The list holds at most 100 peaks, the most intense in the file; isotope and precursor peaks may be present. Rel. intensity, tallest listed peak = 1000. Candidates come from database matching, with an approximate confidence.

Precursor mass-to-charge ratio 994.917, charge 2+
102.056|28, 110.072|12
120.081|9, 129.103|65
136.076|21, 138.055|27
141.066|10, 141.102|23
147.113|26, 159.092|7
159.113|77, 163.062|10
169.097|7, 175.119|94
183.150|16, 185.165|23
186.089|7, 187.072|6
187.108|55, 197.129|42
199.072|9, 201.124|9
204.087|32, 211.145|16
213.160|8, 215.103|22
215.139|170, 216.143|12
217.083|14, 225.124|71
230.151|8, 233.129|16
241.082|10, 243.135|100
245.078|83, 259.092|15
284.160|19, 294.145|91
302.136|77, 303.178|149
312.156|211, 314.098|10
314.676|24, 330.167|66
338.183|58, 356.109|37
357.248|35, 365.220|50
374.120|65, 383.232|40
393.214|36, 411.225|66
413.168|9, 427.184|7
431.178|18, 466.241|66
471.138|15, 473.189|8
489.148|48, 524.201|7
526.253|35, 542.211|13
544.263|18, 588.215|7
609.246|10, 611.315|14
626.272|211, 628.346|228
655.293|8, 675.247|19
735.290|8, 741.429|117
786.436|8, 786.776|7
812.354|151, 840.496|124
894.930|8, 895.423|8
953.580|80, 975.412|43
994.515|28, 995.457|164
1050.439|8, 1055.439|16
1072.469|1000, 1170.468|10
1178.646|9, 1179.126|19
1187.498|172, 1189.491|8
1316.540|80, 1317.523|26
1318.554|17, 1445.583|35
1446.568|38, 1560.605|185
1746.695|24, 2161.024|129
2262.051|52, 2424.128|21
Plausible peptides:
  ELSVDEEDPYWC(+57.02)QYR (confident)
Modifications: carbamidomethylation on C12
Share of listed intensity explained: 64%
Backbone bonds with an ion: 13 of 14
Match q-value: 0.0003
From protein: Syntaxin binding protein 1, putative (Tb09.160.0780, Q38FW1)
Residues whose order the peaks leave open: E1-L2
Peaks accounted for: {"175.119": "y1 +R", "338.183": "y2 +Y", "466.241": "y3 +Q", "626.272": "y4 +C(+57.02)", "812.354": "y5 +W", "975.412": "y6 +Y", "1072.469": "y7 +P", "1187.498": "y8 +D", "1316.540": "y9 +E", "1445.583": "y10 +E", "1560.605": "y11 +D", "1746.695": "y13 +SV", "243.135": "b2 +EL", "330.167": "b3 +S", "544.263": "b5 +VD", "609.246": "y4-NH3", "1055.439": "y7-NH3", "1170.468": "y8-NH3", "225.124": "b2-H2O", "312.156": "b3-H2O", "411.225": "b4-H2O", "526.253": "b5-H2O", "655.293": "b6-H2O", "102.056": "a1", "215.139": "a2", "159.113": "internal SV-CO", "169.097": "internal SV-H2O", "187.108": "internal SV", "201.124": "internal LS", "215.103": "internal VD", "217.083": "internal DE-CO", "241.082": "internal EE-H2O", "245.078": "internal DE", "259.092": "internal EE", "302.136": "internal SVD", "356.109": "internal DEE-H2O", "374.120": "internal DEE", "431.178": "internal SVDE", "473.189": "internal VDEE", "489.148": "internal DEED", "735.290": "internal PYWC(+57.02)Q", "136.076": "imm. Y", "159.092": "imm. W", "216.143": "a2 isotope"}

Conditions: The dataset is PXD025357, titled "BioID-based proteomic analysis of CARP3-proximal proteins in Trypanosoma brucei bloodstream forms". The sample analysed here came from Trypanosoma brucei. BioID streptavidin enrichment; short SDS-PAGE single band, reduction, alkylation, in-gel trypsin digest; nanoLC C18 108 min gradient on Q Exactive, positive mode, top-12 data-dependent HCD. Conditions of this sample: material: cells; time: bloodstream form. enzyme=trypsin. Instrument: Q Exactive. Fragment m/z values are singly charged equivalents where a charge could be assigned, and as recorded otherwise.